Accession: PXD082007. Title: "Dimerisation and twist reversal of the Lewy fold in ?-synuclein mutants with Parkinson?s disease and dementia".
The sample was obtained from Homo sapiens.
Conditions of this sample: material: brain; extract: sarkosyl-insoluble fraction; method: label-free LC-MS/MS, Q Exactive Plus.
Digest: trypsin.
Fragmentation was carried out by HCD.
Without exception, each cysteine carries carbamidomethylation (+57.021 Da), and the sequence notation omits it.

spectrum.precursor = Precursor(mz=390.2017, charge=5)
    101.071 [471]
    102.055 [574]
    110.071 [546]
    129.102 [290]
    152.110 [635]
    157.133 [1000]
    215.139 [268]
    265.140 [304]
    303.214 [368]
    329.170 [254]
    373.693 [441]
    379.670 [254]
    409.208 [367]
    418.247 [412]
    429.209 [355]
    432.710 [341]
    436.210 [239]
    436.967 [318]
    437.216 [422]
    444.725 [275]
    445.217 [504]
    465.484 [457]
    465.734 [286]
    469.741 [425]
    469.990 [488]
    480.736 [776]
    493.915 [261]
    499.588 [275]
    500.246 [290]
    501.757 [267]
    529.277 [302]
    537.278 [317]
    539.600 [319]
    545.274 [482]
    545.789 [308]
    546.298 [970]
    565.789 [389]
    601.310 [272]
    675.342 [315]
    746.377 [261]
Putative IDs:
1. ALEHHRSEIQAEQDRK | high, 99%
PTMs: none
Chemical formula: C80H131N29O28
Matched intensity: 57%
Bonds covered: 8 of 15
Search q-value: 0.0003
Precursor neutral mass: 1945.972 Da
Stretches of unproven order: A1-E3, H5-E8, Q13-D14, R15-K16
Matched peaks: {"157.133": "a2+", "546.298": "y4+", "480.736": "b8++", "152.110": "y2++", "102.055": "imm. E", "110.071": "imm. H", "545.274": "y13+++", "101.071": "imm. Q", "373.693": "y6++", "303.214": "y2+", "429.209": "y7-NH3++", "537.278": "b9++", "675.342": "y5+", "265.140": "y4-NH3++", "529.277": "y4-NH3+", "129.102": "y1-H2O+", "499.588": "y12+++", "601.310": "b10++", "746.377": "y6+", "329.170": "y5-H2O++"}